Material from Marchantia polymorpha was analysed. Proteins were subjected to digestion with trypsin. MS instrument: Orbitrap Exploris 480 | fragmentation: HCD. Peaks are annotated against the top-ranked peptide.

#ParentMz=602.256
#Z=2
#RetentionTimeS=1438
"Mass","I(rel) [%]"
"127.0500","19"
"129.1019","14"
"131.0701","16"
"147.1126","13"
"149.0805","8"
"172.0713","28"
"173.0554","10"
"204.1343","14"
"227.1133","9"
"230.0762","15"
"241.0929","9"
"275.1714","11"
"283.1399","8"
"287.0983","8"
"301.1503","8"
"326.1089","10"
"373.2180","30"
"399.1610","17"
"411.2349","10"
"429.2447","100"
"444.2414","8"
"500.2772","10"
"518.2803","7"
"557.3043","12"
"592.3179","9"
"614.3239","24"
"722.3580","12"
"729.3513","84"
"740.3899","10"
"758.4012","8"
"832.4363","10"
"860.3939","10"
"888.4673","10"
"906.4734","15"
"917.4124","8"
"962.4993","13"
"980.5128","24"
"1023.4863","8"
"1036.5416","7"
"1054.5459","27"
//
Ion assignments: 129.1019 = y1-H2O | 147.1126 = y1 | 172.0713 = internal GGG | 173.0554 = b2 | 204.1343 = y2 | 230.0762 = b3 | 275.1714 = y3 | 283.1399 = internal GGAP | 287.0983 = b4 | 326.1089 = b5-H2O | 429.2447 = y5 | 500.2772 = y6 | 557.3043 = y7 | 614.3239 = y8 | 729.3513 = y9 | 860.3939 = y10 | 917.4124 = y11
Possible peptides:
#1 GDGGGMN(deam)GGAPGAGK | 0.99
Elemental formula: C46H74N16O20S
Matched intensity: 56%
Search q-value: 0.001
Organism: Marchantia polymorpha
Observed mass: 1202.497 Da
Stretches of unproven order: G1-D2, P11-G12